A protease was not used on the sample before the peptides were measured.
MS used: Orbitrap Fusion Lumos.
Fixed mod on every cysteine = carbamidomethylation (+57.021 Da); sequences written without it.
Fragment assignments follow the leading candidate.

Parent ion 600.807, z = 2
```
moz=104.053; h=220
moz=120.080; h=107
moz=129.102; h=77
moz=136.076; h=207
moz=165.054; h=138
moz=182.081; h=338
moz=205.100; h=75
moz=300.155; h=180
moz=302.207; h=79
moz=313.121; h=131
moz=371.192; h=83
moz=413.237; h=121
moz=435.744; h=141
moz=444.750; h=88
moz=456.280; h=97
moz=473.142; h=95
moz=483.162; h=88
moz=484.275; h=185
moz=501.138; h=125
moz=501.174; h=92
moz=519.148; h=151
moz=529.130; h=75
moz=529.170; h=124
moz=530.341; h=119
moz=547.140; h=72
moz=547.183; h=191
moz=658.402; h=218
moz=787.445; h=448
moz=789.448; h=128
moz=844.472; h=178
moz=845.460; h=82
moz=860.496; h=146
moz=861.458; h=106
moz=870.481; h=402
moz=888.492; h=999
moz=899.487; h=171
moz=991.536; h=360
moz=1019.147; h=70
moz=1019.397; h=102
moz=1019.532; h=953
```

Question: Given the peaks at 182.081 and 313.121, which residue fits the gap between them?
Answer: The difference is 131.040, which corresponds to methionine (M), residue mass 131.040.

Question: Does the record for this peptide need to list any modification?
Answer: No modifications to list.

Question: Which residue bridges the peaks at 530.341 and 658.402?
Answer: The two peaks differ by 128.061; this matches glutamine (Q), residue mass 128.059.

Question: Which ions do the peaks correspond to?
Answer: 182.081 -> y1+ +Y, 313.121 -> y2+ +M, 530.341 -> b4+, 658.402 -> b5+ +Q, 787.445 -> b6+ +E, 888.492 -> b7+ +T, 444.750 -> b7++, 1019.532 -> b8+ +M, 870.481 -> b7-H2O+, 435.744 -> b7-H2O++, 860.496 -> a7+, 991.536 -> a8+, 371.192 -> int. LQE, 484.275 -> int. LLQE, 104.053 -> imm(M), 120.080 -> imm(F), 136.076 -> imm(Y)

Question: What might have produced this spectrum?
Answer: FRLLQETMY
Estimated confidence: near certain

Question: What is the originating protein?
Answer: G2/mitotic-specific cyclin-B1 (CCNB1, P14635), residues 216 to 224.